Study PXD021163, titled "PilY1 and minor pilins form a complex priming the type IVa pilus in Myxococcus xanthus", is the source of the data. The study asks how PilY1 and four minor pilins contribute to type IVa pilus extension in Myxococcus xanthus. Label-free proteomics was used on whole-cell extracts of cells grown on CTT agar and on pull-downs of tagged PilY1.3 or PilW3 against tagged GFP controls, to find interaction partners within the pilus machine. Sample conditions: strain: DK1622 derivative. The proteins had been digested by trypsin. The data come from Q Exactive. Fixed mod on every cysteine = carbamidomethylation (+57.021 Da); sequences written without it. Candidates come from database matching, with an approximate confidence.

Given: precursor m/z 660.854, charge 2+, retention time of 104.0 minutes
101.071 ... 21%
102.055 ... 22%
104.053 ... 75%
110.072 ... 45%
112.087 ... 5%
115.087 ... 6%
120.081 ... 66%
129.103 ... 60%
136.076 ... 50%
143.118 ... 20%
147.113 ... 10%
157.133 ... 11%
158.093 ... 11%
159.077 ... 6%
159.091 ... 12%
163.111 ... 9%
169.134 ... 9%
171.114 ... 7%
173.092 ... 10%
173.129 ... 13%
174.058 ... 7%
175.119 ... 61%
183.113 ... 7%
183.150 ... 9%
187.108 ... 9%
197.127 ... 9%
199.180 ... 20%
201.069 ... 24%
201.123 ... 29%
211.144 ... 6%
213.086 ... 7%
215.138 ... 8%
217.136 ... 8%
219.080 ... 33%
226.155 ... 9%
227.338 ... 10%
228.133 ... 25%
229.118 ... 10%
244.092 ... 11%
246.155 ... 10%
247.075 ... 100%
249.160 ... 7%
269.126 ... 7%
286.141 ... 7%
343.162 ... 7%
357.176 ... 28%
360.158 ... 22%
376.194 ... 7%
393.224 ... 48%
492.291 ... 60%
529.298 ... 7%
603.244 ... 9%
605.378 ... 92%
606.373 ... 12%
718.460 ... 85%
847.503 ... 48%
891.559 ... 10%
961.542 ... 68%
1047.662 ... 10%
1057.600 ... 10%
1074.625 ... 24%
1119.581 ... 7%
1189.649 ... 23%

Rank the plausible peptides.
MDLNELLVFAR, near certain

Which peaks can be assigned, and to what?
[(102.055, "imm E"), (104.053, "imm M"), (112.087, "imm R-NH3"), (120.081, "imm F"), (158.093, "y1-NH3"), (175.119, "y1"), (201.123, "int. DL-CO"), (219.080, "a2"), (228.133, "int. LN"), (229.118, "int. DL"), (244.092, "int. NE"), (246.155, "y2"), (247.075, "b2"), (343.162, "int. DLN"), (357.176, "int. LNE"), (360.158, "b3"), (376.194, "y3-NH3"), (393.224, "y3"), (492.291, "y4"), (603.244, "b5"), (605.378, "y5"), (718.460, "y6"), (847.503, "y7"), (961.542, "y8"), (1057.600, "y9-NH3"), (1074.625, "y9"), (1189.649, "y10")]